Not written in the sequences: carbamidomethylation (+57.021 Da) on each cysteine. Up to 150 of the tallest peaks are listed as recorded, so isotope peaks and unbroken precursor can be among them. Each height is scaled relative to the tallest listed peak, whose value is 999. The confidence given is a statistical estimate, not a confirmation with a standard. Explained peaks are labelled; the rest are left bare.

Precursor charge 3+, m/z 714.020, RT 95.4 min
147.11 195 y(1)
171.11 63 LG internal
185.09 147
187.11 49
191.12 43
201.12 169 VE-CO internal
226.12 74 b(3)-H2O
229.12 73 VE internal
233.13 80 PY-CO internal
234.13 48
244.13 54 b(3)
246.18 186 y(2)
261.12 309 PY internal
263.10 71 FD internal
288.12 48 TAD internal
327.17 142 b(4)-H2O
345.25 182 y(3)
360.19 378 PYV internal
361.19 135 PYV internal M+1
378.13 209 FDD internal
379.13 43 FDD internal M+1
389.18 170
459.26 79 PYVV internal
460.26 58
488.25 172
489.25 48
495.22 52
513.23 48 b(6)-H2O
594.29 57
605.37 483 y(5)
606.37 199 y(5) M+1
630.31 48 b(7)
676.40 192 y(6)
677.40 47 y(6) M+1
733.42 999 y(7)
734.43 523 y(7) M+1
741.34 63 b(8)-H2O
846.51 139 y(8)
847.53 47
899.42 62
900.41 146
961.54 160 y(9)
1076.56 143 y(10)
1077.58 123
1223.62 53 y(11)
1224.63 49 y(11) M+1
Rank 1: AATTADVESAFDDLGAPYVVK 99%
Elemental formula: C95H146N22O34
Intensity explained: 82%
Neutral mass: 2139.038 Da

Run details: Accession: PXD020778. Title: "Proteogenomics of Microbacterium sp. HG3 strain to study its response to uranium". In terms of species, the sample is from Microbacterium sp. Recorded for this sample: strain: HG3. Protease used: trypsin. Recorded on Q Exactive HF.